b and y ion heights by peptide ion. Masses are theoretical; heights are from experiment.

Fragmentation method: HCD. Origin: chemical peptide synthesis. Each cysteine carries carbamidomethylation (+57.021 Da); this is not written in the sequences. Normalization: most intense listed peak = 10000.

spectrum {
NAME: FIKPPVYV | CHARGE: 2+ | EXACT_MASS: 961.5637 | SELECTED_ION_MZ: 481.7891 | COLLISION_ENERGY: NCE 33
    Peak m/z    Intensity        label
     845.492         2000           b7
     815.503          900           y7
     702.419         8301           y6
     682.429         6802           b6
     583.360          300           b5
     574.324         9399           y5
     486.307         2600           b4
     477.271          900           y4
     389.255          400           b3
     292.184         1801       b5(2+)
     281.150        10000           y2
     261.160         1899           b2
     118.086         5801           y1
}

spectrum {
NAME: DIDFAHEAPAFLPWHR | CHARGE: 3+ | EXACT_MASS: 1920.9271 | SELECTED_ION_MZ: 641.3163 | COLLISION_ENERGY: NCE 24
    Peak m/z    Intensity        label
    1327.632          800          b12
    1214.548         2400          b11
    1067.479         1801          b10
    1023.552          300           y8
     926.500          200           y7
     899.389         1200           b8
     855.462          600           y6
     847.415         1300      y14(2+)
     828.352          300           b7
     789.902          300      y13(2+)
     716.368          300      y12(2+)
     708.394          900           y5
     699.310          100           b6
     680.849          500      y11(2+)
     664.320          400      b12(2+)
     612.320          100      y10(2+)
     607.777         1100      b11(2+)
     595.310        10000           y4
     534.243          800      b10(2+)
     512.280          500       y8(2+)
     498.725          400       b9(2+)
     498.257          500           y3
     450.198          200       b8(2+)
     428.235          300       y6(2+)
     354.701          800       y5(2+)
     344.145          400           b3
     312.178          300           y2
     298.159         4199       y4(2+)
     229.118          500           b2
     175.119          300           y1
}

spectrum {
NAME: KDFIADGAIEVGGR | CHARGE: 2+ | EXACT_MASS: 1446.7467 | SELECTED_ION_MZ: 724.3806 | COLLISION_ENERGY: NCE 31
    Peak m/z    Intensity        label
    1319.659         2500          y13
    1204.632         2600          y12
    1060.531          400          b10
    1057.564         2600          y11
     944.480        10000          y10
     931.488          200           b9
     873.442         4600           y9
     818.404          600           b8
     758.416         6401           y8
     701.394          900           y7
     690.346         1500           b6
     660.333          400      y13(2+)
     630.357         1100           y6
     575.319         1000           b5
     517.273         1400           y5
     504.282         1500           b4
     391.198         2200           b3
     388.230         1700           y4
     289.162         1100           y3
     244.129         2800           b2
     232.140          300           y2
     175.119         2400           y1
}

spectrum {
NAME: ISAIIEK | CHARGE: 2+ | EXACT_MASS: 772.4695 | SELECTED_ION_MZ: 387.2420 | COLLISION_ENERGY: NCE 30
    Peak m/z    Intensity        label
     660.393        10000           y6
     573.361         3000           y5
     502.324         1100           y4
     389.239         3401           y3
     385.245         1200           b4
     276.155         3000           y2
     272.160         3501           b3
     201.123         1600           b2
     147.113         1600           y1
}

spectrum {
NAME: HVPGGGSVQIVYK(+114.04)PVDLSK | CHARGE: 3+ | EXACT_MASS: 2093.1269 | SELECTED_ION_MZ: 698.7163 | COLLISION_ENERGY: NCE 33
    Peak m/z    Intensity        label
    1403.789          600          y11
    1275.731         1400          y10
    1194.627          300          b12
    1162.647         2700           y9
    1063.578         3601           y8
    1031.563          500          b11
     932.495         1600          b10
     929.507         3000      y17(2+)
     900.515         2600           y7
     819.411         3999           b9
     795.448         1300      y13(2+)
     691.352         1400           b8
     658.377        10000           y6
     592.284         2100           b7
     581.827          300       y9(2+)
     561.324          300           y5
     532.293          800       y8(2+)
     466.751          300      b10(2+)
     462.256         1400           y4
     450.761          300       y7(2+)
     410.209          500       b9(2+)
     347.229          900           y3
     346.180          400       b8(2+)
     237.135         6699           b2
     234.145         1100           y2
     147.113          900           y1
}

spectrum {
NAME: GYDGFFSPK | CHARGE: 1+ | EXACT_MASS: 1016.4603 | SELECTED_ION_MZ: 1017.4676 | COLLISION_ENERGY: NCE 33
    Peak m/z    Intensity        label
     797.383         1100           y7
     774.309         1200           b7
     687.277          800           b6
     682.356         4600           y6
     625.334          600           y5
     540.209         1899           b5
     478.266         3201           y4
     393.140         1100           b4
     336.119         1100           b3
     331.198         8101           y3
     244.166        10000           y2
     221.092          900           b2
     147.113         2400           y1
}

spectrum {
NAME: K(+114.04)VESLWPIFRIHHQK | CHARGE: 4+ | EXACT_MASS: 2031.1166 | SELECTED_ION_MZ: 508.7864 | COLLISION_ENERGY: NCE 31
    Peak m/z    Intensity        label
     965.543          100           y7
     857.452          300           b6
     781.441          200      y12(2+)
     681.383         1000      y10(2+)
     671.372         3000           b5
     588.343        10000       y9(2+)
     558.288          500           b4
     549.289          100           y4
     539.817          800       y8(2+)
     483.275          700       y7(2+)
     471.256          300           b3
     429.229          200       b6(2+)
     412.230          600           y3
     392.565         1801       y9(3+)
     342.214          300           b2
     275.171          300           y2
}

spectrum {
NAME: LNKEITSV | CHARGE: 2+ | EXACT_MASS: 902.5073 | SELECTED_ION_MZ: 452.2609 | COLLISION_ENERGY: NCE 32
    Peak m/z    Intensity        label
     790.430         3401           y7
     786.436         1000           b7
     699.404         1100           b6
     676.388         2800           y6
     598.356         1400           b5
     485.272         4700           b4
     356.229          900           b3
     306.166          900           y3
     228.134         1899           b2
     205.118        10000           y2
     118.086         9399           y1
}

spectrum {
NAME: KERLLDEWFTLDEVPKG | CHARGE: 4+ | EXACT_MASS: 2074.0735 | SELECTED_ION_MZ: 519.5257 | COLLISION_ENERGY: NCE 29
    Peak m/z    Intensity        label
    1217.631          200           b9
    1070.563          400           b8
     884.484          400           b7
     858.457          800           y8
     838.420          800      b13(2+)
     773.899         1000      b12(2+)
     757.409         2100           y7
     755.441          400           b6
     716.385          600      b11(2+)
     659.843         5298      b10(2+)
     644.325         7402           y6
     640.414          300           b5
     609.319         5098       b9(2+)
     535.785         3899       b8(2+)
     529.298         2200           y5
     442.745          700       b7(2+)
     440.231         1100      b10(3+)
     400.255         1899           y4
     379.208          600       y7(2+)
     322.666          600       y6(2+)
     301.187        10000           y3
     204.134          900           y2
     200.631          100       y4(2+)
}

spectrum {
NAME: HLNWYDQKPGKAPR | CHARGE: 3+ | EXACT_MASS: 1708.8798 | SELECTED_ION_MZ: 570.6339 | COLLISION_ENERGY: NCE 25
    Peak m/z    Intensity        label
    1085.516          811           b8
     957.421         2703           b7
     829.363         3513           b6
     786.918         2433      y13(2+)
     730.376         8647      y12(2+)
     714.336          811           b5
     673.354         1351      y11(2+)
     625.378        10000           y6
     580.315          811      y10(2+)
     551.273         1351           b4
     543.262          270       b8(2+)
     528.325          540           y5
     441.269         3513       y8(2+)
     377.240          540       y7(2+)
     365.193          540           b3
     343.209          270           y3
     313.193         3784       y6(2+)
     251.150         3784           b2
}

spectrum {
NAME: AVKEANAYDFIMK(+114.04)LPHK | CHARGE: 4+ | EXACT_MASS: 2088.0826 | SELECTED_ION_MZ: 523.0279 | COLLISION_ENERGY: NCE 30
    Peak m/z    Intensity        label
    1242.666          300           y9
    1127.639          400           y8
     980.571         2100           y7
     962.458          600           b9
     867.487        10000           y6
     738.887          700      y11(2+)
     736.446         5498           y5
     703.368         2500      y10(2+)
     684.367         4900           b7
     677.329          600      b12(2+)
     673.356          400      y16(3+)
     640.333         1500      y15(3+)
     621.837         7202       y9(2+)
     613.330         3799           b6
     564.323         3401       y8(2+)
     499.287         1700           b5
     494.309         3101           y4
     490.789         4099       y7(2+)
     469.248          900      y10(3+)
     434.247         3601       y6(2+)
     428.250          700           b4
     381.224         7998           y3
     368.727          500       y5(2+)
     342.687          500       b7(2+)
     307.169          600       b6(2+)
     299.208          300           b3
     284.172         1801           y2
     191.116          200       y3(2+)
     171.113         2500           b2
     147.113         1600           y1
}

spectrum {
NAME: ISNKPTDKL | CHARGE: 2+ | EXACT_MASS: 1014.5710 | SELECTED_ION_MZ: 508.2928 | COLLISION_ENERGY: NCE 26
    Peak m/z    Intensity        label
     902.494         6152           y8
     884.484         1538           b8
     815.462         3845           y7
     756.389         3076           b7
     701.419         1538           y6
     573.324         5386           y5
     451.751        10000       y8(2+)
     442.745         3845       b8(2+)
     408.235         2307       y7(2+)
     260.197         1538           y2
     201.123         2307           b2
}

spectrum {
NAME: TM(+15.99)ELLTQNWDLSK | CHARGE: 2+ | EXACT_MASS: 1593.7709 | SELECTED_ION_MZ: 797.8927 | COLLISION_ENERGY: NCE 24
    Peak m/z    Intensity        label
    1448.673          100          b12
    1361.641          300          b11
    1346.695         4500          y11
    1248.557          300          b10
    1217.652         2600          y10
    1133.530          400           b9
    1104.568         6699           y9
     991.484        10000           y8
     947.450          400           b8
     890.437         2600           y7
     833.407          400           b7
     762.378         2500           y6
     747.369          500      y12(2+)
     705.349          800           b6
     673.851          100      y11(2+)
     648.335         1200           y5
     604.301         2800           b5
     491.217         6499           b4
     462.256         1700           y4
     378.133         5898           b3
     347.229         1200           y3
     249.090         5298           b2
     234.145         2300           y2
     147.113          700           y1
}